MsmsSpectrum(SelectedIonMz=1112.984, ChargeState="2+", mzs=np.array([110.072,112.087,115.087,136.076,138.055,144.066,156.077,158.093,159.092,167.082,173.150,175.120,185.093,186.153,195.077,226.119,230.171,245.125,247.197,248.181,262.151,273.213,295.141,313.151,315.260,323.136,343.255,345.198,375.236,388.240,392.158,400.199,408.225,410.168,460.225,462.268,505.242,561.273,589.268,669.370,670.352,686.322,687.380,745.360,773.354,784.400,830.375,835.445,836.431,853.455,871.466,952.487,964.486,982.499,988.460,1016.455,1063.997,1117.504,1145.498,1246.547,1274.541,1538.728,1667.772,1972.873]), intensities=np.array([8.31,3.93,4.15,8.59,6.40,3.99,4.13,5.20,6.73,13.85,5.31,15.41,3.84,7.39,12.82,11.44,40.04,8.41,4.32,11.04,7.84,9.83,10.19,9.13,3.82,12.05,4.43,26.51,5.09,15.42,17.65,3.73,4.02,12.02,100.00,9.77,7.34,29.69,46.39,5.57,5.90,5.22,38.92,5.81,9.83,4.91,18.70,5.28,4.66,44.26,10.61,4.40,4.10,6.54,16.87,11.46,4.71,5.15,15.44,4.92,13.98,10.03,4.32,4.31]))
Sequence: [TMT6plex]-DDEPSGWEEPS[Phospho]PQSISR (secure, 99%)
Mods: a TMT 6/10/11-plex tag on the N-terminus and phosphorylation on S11 | Formula: C88[13C]4H139N23[15N]O38P | Calculated monoisotopic mass: 2223.9524 Da | Intensity explained: 74% | Bond coverage: 14 of 16 | Source protein: Trinucleotide repeat-containing gene 6B protein (Tnrc6b, Q8BKI2) | Location: 903-919 | Taxon: Mus musculus | Precursor neutral mass: 2223.953 Da
Peak assignments:
| m/z | ion |
|---|---|
| 112.09 | Imm-R-NH3 |
| 158.09 | y1-NH3 |
| 159.09 | Imm-W |
| 167.08 | internal PS-H2O |
| 175.12 | y1 |
| 185.09 | internal PS |
| 226.12 | internal PQ |
| 230.17 | intact tag |
| 245.13 | y2-NH3 |
| 262.15 | y2 |
| 295.14 | internal PQS-H2O |
| 313.15 | internal PQS |
| 345.20 | b1 |
| 375.24 | y3 |
| 460.23 | b2 |
| 462.27 | y4 |
| 561.27 | a3 |
| 589.27 | b3 |
| 669.37 | y6-H2O |
| 670.35 | y6-NH3 |
| 686.32 | b4 |
| 687.38 | y6 |
| 745.36 | a5 |
| 773.35 | b5 |
| 830.38 | b6 |
| 853.46 | y8-H3PO4 |
| 982.50 | y9-H3PO4 |
| 988.46 | a7 |
| 1016.46 | b7 |
| 1064.00 | parent-H3PO4++ |
| 1117.50 | a8 |
| 1145.50 | b8 |
| 1246.55 | a9 |
| 1274.54 | b9 |
| 1538.73 | y14-H3PO4 |
| 1667.77 | y15-H3PO4 |

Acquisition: The sample was obtained from Mus musculus. Sample details: strain: C57BL/6J; material: pancreatic islets.